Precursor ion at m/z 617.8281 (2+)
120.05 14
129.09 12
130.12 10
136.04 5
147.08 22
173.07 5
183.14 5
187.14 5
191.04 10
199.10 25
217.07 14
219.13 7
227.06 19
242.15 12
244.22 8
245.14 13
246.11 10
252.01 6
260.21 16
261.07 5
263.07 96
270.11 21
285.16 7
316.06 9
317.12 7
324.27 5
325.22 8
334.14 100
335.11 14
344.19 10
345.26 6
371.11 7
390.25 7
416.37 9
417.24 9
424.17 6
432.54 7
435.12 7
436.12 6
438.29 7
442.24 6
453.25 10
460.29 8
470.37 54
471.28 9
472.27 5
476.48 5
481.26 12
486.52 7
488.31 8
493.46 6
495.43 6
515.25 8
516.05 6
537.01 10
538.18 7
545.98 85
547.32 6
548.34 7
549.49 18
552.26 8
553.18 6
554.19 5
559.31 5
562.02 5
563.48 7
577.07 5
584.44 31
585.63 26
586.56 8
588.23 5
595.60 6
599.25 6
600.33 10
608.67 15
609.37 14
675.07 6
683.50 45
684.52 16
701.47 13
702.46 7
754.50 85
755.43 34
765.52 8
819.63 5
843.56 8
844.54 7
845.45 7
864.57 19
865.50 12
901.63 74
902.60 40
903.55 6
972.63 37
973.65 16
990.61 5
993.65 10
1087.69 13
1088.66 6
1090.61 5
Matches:
1. M[Oxidation]DAFAVNPLIK - 99%
Modified residues: oxidation on M1
Elemental formula: C56H91N13O16S
Error: -0.9 ppm
Matched intensity: 52%
Bonds covered: 9 of 10
Protein: Methyl-coenzyme M reductase subunit alpha (mcrA, F4BXY1)
Protein positions: 509-519
Organism: Methanothrix soehngenii
Observed mass: 1233.642 Da
Residues whose order the peaks leave open: P8-L9
Ion assignments:
* 147.08 = y1+
* 260.21 = y2+
* 470.37 = y4+
* 584.44 = y5+
* 683.50 = y6+
* 754.50 = y7+
* 901.63 = y8+
* 972.63 = y9+
* 1087.69 = y10+
* 263.07 = b2+
* 334.14 = b3+
* 481.26 = b4+
* 552.26 = b5+
* 129.09 = y1-H2O+
* 242.15 = y2-H2O+
* 245.14 = b2-H2O+
* 316.06 = b3-H2O+
* 845.45 = b8-NH3+
* 453.25 = a4+
* 608.67 = precursor-H2O++
* 471.28 = y4+ isotope
* 684.52 = y6+ isotope
* 755.43 = y7+ isotope
* 902.60 = y8+ isotope
* 973.65 = y9+ isotope

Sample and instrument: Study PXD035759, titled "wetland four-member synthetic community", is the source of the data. The sample: organism: Ruminiclostridium cellulolyticum + Desulfovibrio vulgaris + Methanospirillum hungatei + Methanosaeta concilii; strain: H10 + Hildenborough + JF-1 + GP6; material: cells (quad-culture cell pellet); medium: modified VM medium with 10 g/L cellulose. The sample was digested using trypsin. MS instrument: LTQ Orbitrap Elite | fragmentation: HCD. Fragment m/z values are accurate only to about 0.5.